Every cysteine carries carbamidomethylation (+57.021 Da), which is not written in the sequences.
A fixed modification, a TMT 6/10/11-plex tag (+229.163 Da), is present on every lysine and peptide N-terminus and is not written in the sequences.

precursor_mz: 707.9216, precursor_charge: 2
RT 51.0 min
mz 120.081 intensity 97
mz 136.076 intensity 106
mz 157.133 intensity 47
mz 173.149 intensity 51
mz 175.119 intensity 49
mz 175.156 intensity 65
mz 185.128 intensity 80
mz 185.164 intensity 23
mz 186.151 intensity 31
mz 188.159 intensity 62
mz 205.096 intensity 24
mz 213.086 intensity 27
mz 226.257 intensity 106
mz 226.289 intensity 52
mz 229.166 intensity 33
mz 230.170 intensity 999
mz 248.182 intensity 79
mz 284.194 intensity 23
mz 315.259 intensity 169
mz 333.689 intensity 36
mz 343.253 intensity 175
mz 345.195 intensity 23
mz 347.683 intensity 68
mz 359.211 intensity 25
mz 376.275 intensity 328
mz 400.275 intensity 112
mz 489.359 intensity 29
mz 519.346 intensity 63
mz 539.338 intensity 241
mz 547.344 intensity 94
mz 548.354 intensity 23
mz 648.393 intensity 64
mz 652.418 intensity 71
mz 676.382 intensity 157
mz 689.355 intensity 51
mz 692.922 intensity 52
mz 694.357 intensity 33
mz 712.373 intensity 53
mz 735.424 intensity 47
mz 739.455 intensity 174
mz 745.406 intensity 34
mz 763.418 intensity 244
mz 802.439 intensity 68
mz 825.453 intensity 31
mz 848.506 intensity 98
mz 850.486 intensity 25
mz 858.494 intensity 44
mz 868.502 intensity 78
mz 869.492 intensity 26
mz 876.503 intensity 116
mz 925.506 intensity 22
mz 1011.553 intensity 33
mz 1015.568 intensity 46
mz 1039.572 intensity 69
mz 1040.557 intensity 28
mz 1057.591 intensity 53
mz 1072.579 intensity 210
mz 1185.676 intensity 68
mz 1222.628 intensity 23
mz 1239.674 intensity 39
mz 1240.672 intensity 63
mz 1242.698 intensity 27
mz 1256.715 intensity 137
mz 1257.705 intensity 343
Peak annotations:
imm F	120.08
imm Y	136.08
internal-GF	205.10
whole tag	230.17
a1	315.26
b1	343.25
y1	376.28
b2	400.28
a3	519.35
y2	539.34
b3	547.34
a4	648.39
y3	652.42
b4	676.38
a5	735.42
y4	739.46
b5-18	745.41
b5	763.42
a6	848.51
y5-18	850.49
b6-18	858.49
y5	868.50
b6	876.50
y6	1015.57
b7	1039.57
y7	1072.58
Putative peptide: LGFESIYK (near certain)
Molecular formula: C62[13C]8H109N11[15N]2O17; Precursor error: +0.9 ppm; Intensity explained: 65%; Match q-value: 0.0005; Protein: DNA primase large subunit (PRIM2, P49643); Position in protein: 178-185; Observed mass: 1413.829 Da; Order not shown by the fragments: none

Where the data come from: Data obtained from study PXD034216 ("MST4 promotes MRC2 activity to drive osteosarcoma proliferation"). Biological source: Homo sapiens. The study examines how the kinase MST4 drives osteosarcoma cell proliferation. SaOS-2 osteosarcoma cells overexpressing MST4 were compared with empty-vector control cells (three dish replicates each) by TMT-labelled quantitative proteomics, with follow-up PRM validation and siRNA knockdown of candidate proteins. Experimental condition: strain: SaOS-2; material: osteosarcoma cells; tmt mix: MST4 overexpression and empty vector control, three replicates each. Peptides were generated by digestion with trypsin. Data were collected with HCD fragmentation on Orbitrap Fusion.